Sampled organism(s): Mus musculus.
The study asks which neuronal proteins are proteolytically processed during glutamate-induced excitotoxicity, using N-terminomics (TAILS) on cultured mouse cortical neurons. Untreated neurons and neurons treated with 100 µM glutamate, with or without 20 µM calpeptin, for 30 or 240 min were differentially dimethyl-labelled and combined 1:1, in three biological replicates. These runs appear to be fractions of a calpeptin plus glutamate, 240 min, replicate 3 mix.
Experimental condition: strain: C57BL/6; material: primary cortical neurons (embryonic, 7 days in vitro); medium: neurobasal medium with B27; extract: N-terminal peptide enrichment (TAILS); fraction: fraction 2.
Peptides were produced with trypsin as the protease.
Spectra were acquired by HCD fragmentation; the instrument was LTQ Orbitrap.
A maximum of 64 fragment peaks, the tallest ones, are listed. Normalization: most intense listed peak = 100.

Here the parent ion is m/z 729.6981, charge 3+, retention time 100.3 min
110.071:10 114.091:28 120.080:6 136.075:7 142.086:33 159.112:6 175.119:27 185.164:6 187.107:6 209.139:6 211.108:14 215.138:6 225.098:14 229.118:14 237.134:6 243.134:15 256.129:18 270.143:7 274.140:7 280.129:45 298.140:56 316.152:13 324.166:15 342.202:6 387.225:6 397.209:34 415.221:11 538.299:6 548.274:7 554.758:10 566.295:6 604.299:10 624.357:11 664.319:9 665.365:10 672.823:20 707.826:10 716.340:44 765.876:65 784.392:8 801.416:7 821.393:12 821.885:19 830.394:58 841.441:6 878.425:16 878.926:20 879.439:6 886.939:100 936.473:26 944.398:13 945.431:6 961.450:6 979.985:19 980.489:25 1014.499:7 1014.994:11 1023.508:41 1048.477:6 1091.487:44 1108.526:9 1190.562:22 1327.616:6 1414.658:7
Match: [Acetyl]-VSSVLEVSHVFC[Carbamidomethyl]C[Carbamidomethyl]PNRVR, 0.99
Mods: acetylation on the N-terminus, carbamidomethylation on C12 and carbamidomethylation on C13
Formula: C93H151N29O28S2
Explained intensity: 88%
Bonds covered: 13 of 17
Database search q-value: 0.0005
Neutral mass: 2186.072 Da
Peak annotations:
imm H	110.071
a1	114.091
imm F	120.080
b1	142.086
internal SV-CO	159.112
y1	175.119
internal SV	187.107
internal HV-CO	209.139
b2-H2O	211.108
internal LE-CO	215.138
internal SH	225.098
b2	229.118
internal HV	237.134
internal LE	243.134
internal SSV-H2O	256.129
internal SSV	274.140
b3-H2O	298.140
b3	316.152
internal VSH	324.166
internal VLE	342.202
a4	387.225
b4-H2O	397.209
b4	415.221
y8++	554.758
y9++	604.299
y5-NH3	624.357
y10-NH3++	664.319
y10++	672.823
y11-NH3++	707.826
y11++	716.340
y12++	765.876
y6-NH3	784.392
y6	801.416
y13-H2O++	821.393
y13-NH3++	821.885
y13++	830.394
y14-NH3++	878.425
y14-NH3++ M+1	878.926
y14++	886.939
y15++	936.473
y7	961.450
y16++	979.985
b9	980.489
y17-H2O++	1014.499
y17-NH3++	1014.994
y17++	1023.508
y8-NH3	1091.487
y8	1108.526
y9-NH3	1190.562
y10-NH3	1327.616
y11-NH3	1414.658